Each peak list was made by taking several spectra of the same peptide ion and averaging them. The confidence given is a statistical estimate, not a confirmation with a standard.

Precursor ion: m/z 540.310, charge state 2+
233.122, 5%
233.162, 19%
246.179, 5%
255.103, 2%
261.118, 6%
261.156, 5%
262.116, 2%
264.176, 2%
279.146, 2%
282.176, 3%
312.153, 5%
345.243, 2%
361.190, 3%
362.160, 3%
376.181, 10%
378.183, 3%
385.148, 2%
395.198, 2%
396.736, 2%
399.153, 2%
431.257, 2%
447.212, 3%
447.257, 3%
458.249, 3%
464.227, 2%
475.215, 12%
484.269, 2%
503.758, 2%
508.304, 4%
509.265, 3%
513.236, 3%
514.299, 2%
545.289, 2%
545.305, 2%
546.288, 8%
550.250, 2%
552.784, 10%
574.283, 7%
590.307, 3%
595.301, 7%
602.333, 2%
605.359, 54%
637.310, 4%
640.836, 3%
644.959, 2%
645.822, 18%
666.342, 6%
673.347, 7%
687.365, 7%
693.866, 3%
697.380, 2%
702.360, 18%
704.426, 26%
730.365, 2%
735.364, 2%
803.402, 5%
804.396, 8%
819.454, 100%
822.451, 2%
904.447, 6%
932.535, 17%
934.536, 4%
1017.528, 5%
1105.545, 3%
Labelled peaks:
mz,ion
233.122,int PY-CO
233.162,a2
246.179,y2
261.118,int PY
261.156,b2
312.153,int DVP
345.243,y3
376.181,b3
458.249,y8-NH3^2
475.215,int DVPY
508.304,y4
605.359,y5
704.426,y6
735.364,b6
819.454,y7
932.535,y8
Putative peptide: FIDVPYVVK (prob. 0.99)
Modified residues: none; Calculated monoisotopic mass: 1078.6063 Da; Matched intensity: 58%

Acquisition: Taxon: Zea mays. Frag. method: CID.